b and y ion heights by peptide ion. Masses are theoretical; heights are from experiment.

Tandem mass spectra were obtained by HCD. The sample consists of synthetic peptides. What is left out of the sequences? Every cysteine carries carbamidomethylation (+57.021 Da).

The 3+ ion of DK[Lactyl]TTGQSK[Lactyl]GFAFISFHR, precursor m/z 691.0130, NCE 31
x 156.59, height 1, ion y(2)++
x 175.12, height 62, ion y(1)
x 273.64, height 3, ion y(4)++
x 312.18, height 28, ion y(2)
x 316.15, height 83, ion b(2)
x 330.18, height 19, ion y(5)++
x 352.17, height 3, ion b(6)++
x 403.72, height 6, ion y(6)++
x 417.20, height 49, ion b(3)
x 439.24, height 8, ion y(7)++
x 459.25, height 28, ion y(3)
x 495.74, height 1, ion b(8)++
x 512.77, height 6, ion y(8)++
x 518.25, height 3, ion b(4)
x 524.25, height 6, ion b(9)++
x 541.28, height 6, ion y(9)++
x 546.28, height 96, ion y(4)
x 575.27, height 8, ion b(5)
x 641.34, height 14, ion y(10)++
x 659.36, height 65, ion y(5)
x 684.86, height 9, ion y(11)++
x 703.33, height 10, ion b(6)
x 748.89, height 2, ion y(12)++
x 777.40, height 17, ion y(13)++
x 790.36, height 13, ion b(7)
x 806.43, height 71, ion y(6)
x 827.92, height 16, ion y(14)++
x 877.47, height 76, ion y(7)
x 878.44, height 61, ion y(15)++
x 978.50, height 2, ion y(16)++
x 1024.54, height 26, ion y(8)
x 1047.50, height 9, ion b(9)
x 1081.56, height 100, ion y(9)
x 1194.56, height 1, ion b(10)
x 1281.67, height 12, ion y(10)
x 1368.71, height 20, ion y(11)
x 1553.79, height 4, ion y(13)

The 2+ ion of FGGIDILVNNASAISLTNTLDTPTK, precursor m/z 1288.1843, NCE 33
x 147.11, height 33, ion y(1)
x 262.12, height 33, ion b(3)
x 345.21, height 95, ion y(3)
x 446.26, height 72, ion y(4)
x 490.23, height 100, ion b(5)
x 603.31, height 51, ion b(6)
x 674.37, height 29, ion y(6)
x 716.40, height 31, ion b(7)
x 889.46, height 27, ion y(8)
x 990.51, height 36, ion y(9)
x 1190.63, height 50, ion y(11)
x 1303.71, height 29, ion y(12)

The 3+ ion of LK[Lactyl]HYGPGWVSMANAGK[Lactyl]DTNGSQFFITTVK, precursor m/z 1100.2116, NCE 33
x 147.11, height 87, ion y(1)
x 246.18, height 37, ion y(2)
x 448.28, height 100, ion y(4)
x 451.27, height 66, ion b(3)
x 561.36, height 56, ion y(5)
x 855.50, height 49, ion y(7)
x 1127.61, height 57, ion y(10)

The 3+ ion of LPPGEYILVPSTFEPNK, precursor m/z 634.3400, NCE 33
x 147.11, height 26, ion y(1)
x 211.14, height 13, ion b(2)
x 244.13, height 30, ion y(4)++
x 261.16, height 16, ion y(2)
x 358.21, height 69, ion y(3)
x 460.23, height 56, ion y(8)++
x 487.25, height 10, ion y(4)
x 634.32, height 91, ion y(5)
x 657.32, height 45, ion b(6)
x 735.37, height 17, ion y(6)
x 770.41, height 100, ion b(7)
x 822.40, height 30, ion y(7)
x 883.49, height 46, ion b(8)
x 919.45, height 94, ion y(8)
x 982.56, height 13, ion b(9)

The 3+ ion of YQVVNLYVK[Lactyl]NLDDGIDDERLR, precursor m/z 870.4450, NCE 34
x 175.12, height 54, ion y(1)
x 222.66, height 4, ion y(3)++
x 287.18, height 5, ion y(4)++
x 288.20, height 15, ion y(2)
x 292.13, height 48, ion b(2)
x 391.20, height 16, ion b(3)
x 444.30, height 10, ion y(3)
x 487.26, height 44, ion y(8)++
x 490.27, height 6, ion b(4)
x 544.77, height 30, ion y(9)++
x 573.35, height 37, ion y(4)
x 602.28, height 5, ion y(10)++
x 688.37, height 30, ion y(5)
x 715.85, height 18, ion y(12)++
x 815.91, height 37, ion y(13)++
x 865.44, height 38, ion y(14)++
x 946.97, height 64, ion y(15)++
x 973.51, height 74, ion y(8)
x 1003.51, height 26, ion y(16)++
x 1060.53, height 100, ion y(17)++
x 1088.53, height 33, ion y(9)
x 1110.07, height 16, ion y(18)++

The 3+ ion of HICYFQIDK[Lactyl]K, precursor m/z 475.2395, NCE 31
x 147.11, height 66, ion y(1)
x 231.63, height 2, ion y(3)++
x 251.15, height 51, ion b(2)
x 347.23, height 62, ion y(2)
x 352.20, height 5, ion y(5)++
x 425.74, height 2, ion y(6)++
x 462.26, height 60, ion y(3)
x 481.73, height 6, ion b(7)++
x 507.27, height 7, ion y(7)++
x 574.24, height 5, ion b(4)
x 575.34, height 100, ion y(4)
x 643.83, height 1, ion y(9)++
x 703.40, height 22, ion y(5)
x 849.37, height 2, ion b(6)
x 850.47, height 7, ion y(6)

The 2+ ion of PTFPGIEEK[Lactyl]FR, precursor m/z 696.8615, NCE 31
x 175.12, height 36, ion y(1)
x 199.11, height 31, ion b(2)
x 322.19, height 3, ion y(2)
x 346.18, height 7, ion b(3)
x 390.70, height 1, ion y(5)++
x 500.25, height 14, ion b(5)
x 522.30, height 6, ion y(3)
x 524.28, height 46, ion y(8)++
x 597.81, height 23, ion y(9)++
x 613.33, height 12, ion b(6)
x 648.34, height 2, ion y(10)++
x 651.35, height 19, ion y(4)
x 780.39, height 15, ion y(5)
x 871.42, height 1, ion b(8)
x 893.47, height 1, ion y(6)
x 950.49, height 17, ion y(7)
x 1047.55, height 100, ion y(8)
x 1194.62, height 19, ion y(9)
x 1295.66, height 14, ion y(10)

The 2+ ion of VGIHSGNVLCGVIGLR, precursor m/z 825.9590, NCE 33
x 157.10, height 9, ion b(2)
x 175.12, height 56, ion y(1)
x 345.22, height 16, ion y(3)
x 407.24, height 19, ion b(4)
x 682.36, height 22, ion b(14)++
x 691.37, height 50, ion y(13)++
x 774.43, height 16, ion y(7)
x 887.51, height 22, ion y(8)
x 986.58, height 11, ion y(9)
x 1100.62, height 14, ion y(10)
x 1157.65, height 43, ion y(11)
x 1244.68, height 100, ion y(12)
x 1381.74, height 14, ion y(13)